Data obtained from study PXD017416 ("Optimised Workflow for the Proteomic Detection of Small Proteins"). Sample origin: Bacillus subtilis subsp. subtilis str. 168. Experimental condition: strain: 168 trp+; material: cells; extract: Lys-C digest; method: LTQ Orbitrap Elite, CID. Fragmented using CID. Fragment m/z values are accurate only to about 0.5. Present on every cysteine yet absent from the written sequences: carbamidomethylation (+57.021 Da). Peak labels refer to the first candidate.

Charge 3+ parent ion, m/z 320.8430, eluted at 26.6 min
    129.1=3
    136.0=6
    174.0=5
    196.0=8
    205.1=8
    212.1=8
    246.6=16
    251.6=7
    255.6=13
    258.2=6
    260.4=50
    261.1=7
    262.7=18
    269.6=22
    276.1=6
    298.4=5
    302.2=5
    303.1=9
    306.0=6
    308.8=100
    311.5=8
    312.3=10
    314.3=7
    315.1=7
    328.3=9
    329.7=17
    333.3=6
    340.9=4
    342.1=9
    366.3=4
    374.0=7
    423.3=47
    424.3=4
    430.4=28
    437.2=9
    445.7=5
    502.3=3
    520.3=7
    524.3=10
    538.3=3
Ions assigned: y2 at 260.4, y3 at 423.3, y4 at 524.3, y4 2+ at 262.7, b4 at 437.2, b5 at 538.3, b5 2+ at 269.6, b6-H2O 2+ at 342.1, Y immonium at 136.0, y3 isotope at 424.3
Plausible peptides:
* EHGITYIK (prob. 0.90)
PTMs: none
Chemical formula: C44H69N11O13
Precursor error: -0.5 ppm
Explained intensity: 35%
Protein's organism: Bacillus subtilis